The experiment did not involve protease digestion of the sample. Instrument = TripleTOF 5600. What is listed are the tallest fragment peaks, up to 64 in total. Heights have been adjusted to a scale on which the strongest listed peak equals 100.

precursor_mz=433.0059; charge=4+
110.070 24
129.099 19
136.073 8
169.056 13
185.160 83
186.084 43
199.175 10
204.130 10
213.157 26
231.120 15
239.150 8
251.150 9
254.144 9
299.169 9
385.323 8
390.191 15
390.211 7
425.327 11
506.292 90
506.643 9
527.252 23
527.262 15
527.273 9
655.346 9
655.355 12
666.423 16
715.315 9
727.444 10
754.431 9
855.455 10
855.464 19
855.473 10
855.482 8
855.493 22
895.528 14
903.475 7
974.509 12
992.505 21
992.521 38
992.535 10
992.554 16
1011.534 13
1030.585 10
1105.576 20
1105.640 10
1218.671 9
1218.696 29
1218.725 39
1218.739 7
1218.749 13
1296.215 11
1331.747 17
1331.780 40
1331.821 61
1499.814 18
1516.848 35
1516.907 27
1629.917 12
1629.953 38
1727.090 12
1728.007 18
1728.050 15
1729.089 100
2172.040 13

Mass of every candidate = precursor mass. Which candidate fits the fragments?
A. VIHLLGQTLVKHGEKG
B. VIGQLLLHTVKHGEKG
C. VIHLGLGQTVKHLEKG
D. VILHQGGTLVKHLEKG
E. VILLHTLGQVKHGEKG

It's B: VIGQLLLHTVKHGEKG.

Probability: 0.99
Peak labels: 110.070 [imm(H)], 185.160 [a2], 186.084 [internal GQ], 204.130 [y2], 213.157 [b2], 251.150 [internal LH], 299.169 [internal IGQ], 390.191 [y4], 506.292 [y14(3+)], 527.262 [y5], 655.355 [y6], 754.431 [y7], 855.464 [y8], 974.509 [y9-H2O], 992.521 [y9], 1105.640 [y10], 1218.696 [y11], 1331.780 [y12], 1499.814 [y14-NH3], 1516.848 [y14], 1629.953 [y15]